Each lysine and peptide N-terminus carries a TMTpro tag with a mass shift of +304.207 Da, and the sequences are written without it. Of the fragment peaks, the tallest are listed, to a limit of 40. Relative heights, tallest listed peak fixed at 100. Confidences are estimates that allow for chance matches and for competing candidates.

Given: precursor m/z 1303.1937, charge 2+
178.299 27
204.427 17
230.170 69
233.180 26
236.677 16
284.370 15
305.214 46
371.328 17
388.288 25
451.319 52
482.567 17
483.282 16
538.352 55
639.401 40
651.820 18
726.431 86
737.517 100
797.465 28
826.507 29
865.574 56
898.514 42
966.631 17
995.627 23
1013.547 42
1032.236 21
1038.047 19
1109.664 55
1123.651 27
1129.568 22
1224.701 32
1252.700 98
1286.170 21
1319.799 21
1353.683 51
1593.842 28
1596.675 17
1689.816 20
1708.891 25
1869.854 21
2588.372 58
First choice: KQEEEPQDDTASTSK, probability 0.99
Chemical formula: C91[13C]21H184N22[15N]6O41 | Calculated monoisotopic mass: 2604.3700 Da | Share of listed intensity explained: 55% | Bonds covered: 11 of 14 | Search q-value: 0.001 | Source protein: Nucleolar RNA helicase 2 (Ddx21, Q9JIK5) | Measured neutral mass: 2604.373 Da
Assignments:
- y1, 451.32
- y2, 538.35
- y3, 639.40
- y4, 726.43
- y5, 797.47
- y6, 898.51
- y7, 1013.55
- y10, 1353.68
- b1, 737.52
- b2, 865.57
- b4, 1123.65
- b5, 1252.70
- a3, 966.63
- a5, 1224.70
- cleaved tag, 305.21

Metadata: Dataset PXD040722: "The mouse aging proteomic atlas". The sample under study is from Mus musculus. Experimental condition: strain: C57BL/6J; genotype: wild type; mixed in run: ages 6, 15, 24 and 30 months. Cleavage enzyme: trypsin. These spectra were measured on Orbitrap Fusion Lumos.